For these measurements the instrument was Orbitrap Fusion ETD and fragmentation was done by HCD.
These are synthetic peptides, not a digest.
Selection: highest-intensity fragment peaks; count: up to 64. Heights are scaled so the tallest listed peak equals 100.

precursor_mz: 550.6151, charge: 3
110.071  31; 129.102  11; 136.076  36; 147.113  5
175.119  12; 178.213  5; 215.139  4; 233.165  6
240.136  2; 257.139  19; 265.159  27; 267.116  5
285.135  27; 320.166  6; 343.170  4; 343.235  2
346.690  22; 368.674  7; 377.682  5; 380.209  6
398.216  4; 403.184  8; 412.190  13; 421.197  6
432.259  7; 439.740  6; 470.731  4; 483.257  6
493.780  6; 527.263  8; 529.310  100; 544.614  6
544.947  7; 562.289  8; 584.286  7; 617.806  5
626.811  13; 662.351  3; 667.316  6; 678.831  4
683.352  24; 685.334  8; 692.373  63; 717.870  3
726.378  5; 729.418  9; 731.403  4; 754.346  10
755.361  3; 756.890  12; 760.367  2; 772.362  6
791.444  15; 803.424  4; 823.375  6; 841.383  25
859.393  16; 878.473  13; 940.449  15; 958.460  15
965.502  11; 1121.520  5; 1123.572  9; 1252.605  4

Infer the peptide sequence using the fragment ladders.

Precursor record: m/z 550.6151 | charge 3+ | neutral mass 1648.823 Da.

Stepping through the y ions from the C-terminus, beginning from water plus a proton (19.018):
y1 175.119: +156.101 = R
y3 432.259: +257.140 = a gap (could be E + K, or R + T, in either order)
y4 529.310: +97.051 = P
y5 692.373: +163.063 = Y
y6 791.444: +99.071 = V
y7 878.473: +87.029 = S
y8 965.502: +87.029 = S
y10 1123.572: +158.070 = a gap (could be A + S, or G + T, in either order)
y11 1252.605: +129.033 = E
Delta (MH+ - last y): 397.23 = a gap, left open

From the N-terminus, the b series, with one proton (1.007) as its origin:
b2 285.135: +284.128 = a gap (could be F + H, in either order)
b3 398.216: +113.081 = L/I
b4 527.263: +129.047 = E
b5 584.286: +57.023 = G
b6 685.334: +101.048 = T
b7 772.362: +87.028 = S
b8 859.393: +87.031 = S
b9 958.460: +99.067 = V
b10 1121.520: +163.060 = Y

Result: <284.128>LEGTSSVYP<257.140>R, incomplete where a mass is shown. L stands for leucine or isoleucine, which have the same mass.

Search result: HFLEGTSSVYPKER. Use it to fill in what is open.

Gap 284.128 -> HF (284.127)
Gap 257.140 -> KE (257.138)
Calculated mass 1648.821 Da; observed 1648.823 Da.

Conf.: confident, 99%
Fragment matches: 110.071: H immonium, 136.076: Y immonium, 175.119: y1, 257.139: a2, 265.159: y4^2, 285.135: b2, 343.170: b6^2, 346.690: y5^2, 377.682: b7-H2O^2, 380.209: b3-H2O, 398.216: b3, 421.197: b8-H2O^2, 432.259: y3, 439.740: y7^2, 470.731: b9-H2O^2, 483.257: y8^2, 527.263: b4, 529.310: y4, 544.614: p-H2O^3, 544.947: p-NH3^3, 562.289: y10^2, 584.286: b5, 617.806: y11-H2O^2, 626.811: y11^2, 667.316: b6-H2O, 683.352: y12^2, 685.334: b6, 692.373: y5, 754.346: b7-H2O, 755.361: b7-H2O isotope, 756.890: y13^2, 772.362: b7, 791.444: y6, 841.383: b8-H2O, 859.393: b8, 878.473: y7, 940.449: b9-H2O, 958.460: b9, 965.502: y8, 1121.520: b10, 1123.572: y10, 1252.605: y11